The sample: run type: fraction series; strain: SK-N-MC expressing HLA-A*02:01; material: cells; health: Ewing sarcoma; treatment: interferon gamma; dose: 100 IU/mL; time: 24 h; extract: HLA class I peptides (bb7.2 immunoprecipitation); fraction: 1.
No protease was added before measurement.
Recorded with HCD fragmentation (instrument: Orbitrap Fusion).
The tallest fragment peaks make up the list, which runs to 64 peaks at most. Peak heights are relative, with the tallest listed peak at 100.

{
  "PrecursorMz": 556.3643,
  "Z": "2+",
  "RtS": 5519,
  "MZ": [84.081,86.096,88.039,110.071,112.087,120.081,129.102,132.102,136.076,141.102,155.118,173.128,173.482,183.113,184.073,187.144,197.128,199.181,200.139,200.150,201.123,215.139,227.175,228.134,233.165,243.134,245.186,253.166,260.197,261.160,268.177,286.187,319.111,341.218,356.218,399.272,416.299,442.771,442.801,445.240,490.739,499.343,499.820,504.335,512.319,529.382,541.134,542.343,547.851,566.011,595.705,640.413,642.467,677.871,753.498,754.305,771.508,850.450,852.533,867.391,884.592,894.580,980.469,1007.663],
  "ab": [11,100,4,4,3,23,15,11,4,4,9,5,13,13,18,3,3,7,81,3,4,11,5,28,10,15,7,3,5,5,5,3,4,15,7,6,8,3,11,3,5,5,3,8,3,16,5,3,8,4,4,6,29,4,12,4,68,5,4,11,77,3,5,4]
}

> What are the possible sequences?
NLLELIRKL
Estimated confidence: almost certain, 99%
Other candidates: none

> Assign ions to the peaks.
Imm-K-NH3 = 84.081, Imm-L/I = 86.096, Imm-R-NH3 = 112.087, y1 = 132.102, internal LL-CO = 199.181, a2 = 200.139, internal LE-CO = 215.139, internal LL = 227.175, b2 = 228.134, internal LE = 243.134, y2 = 260.197, b3 = 341.218, internal LLE = 356.218, y3-NH3 = 399.272, y3 = 416.299, y7(2+) = 442.801, y8(2+) = 499.343, internal ELIR = 512.319, y4 = 529.382, p-NH3(2+) = 547.851, y5 = 642.467, y6-H2O = 753.498, y6 = 771.508, b7 = 852.533, y7 = 884.592